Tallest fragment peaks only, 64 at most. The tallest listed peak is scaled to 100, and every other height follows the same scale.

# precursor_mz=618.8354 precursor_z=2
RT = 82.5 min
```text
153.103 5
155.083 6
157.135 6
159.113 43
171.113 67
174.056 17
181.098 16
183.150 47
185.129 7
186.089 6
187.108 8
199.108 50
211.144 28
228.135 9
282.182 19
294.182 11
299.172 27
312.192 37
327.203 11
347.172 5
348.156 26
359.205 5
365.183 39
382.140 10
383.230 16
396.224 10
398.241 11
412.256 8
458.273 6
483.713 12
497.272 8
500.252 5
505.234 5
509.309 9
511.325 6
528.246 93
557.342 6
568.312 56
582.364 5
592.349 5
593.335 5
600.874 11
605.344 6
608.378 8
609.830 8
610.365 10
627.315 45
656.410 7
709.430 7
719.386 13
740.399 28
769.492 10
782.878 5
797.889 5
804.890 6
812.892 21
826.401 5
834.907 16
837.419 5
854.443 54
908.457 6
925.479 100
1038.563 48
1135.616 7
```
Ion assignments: 365.18 y2+ +W[Dioxidation]K, 528.25 y3+ +Y, 627.32 y4+ +V, 740.40 y5+ +L, 854.44 y6+ +N, 925.48 y7+ +A, 1038.56 y8+ +L, 1135.62 y9+ +P, 568.31 y9++, 199.11 b2+ +TP, 312.19 b3+ +L, 383.23 b4+ +A, 497.27 b5+ +N, 709.43 b7+ +LV, 347.17 y2-H2O+, 348.16 y2-NH3+, 837.42 y6-NH3+, 908.46 y7-NH3+, 181.10 b2-H2O+, 294.18 b3-H2O+, 592.35 b6-H2O+, 593.34 b6-NH3+, 171.11 a2+, 609.83 precursor-H2O++, 157.14 int LA-CO, 183.15 int PL-CO, 185.13 int LA, 186.09 int AN, 211.14 int PL, 228.14 int NL, 282.18 int PLA, 299.17 int LAN, 327.20 int NLV, 382.14 int YW[Dioxidation], 396.22 int PLAN, 398.24 int ANLV, 412.26 int LANL, 509.31 int PLANL, 608.38 int PLANLV
Putative IDs:
1. TPLANLVYW[Dioxidation]K [90%]
Calculated monoisotopic mass: 1235.6550 Da; Mass error: +1.0 ppm; Intensity explained: 80%; From protein: Photosystem I P700 chlorophyll a apoprotein A2 (psaB, P09144); Position in protein: 686-695; Species: Chlamydomonas reinhardtii; Order not fixed by the main ion series: W9-K10

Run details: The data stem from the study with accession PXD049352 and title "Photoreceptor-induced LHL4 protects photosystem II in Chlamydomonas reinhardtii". The origin of the sample is Chlamydomonas reinhardtii. Digestion protease: trypsin. The data come from Orbitrap Exploris 480.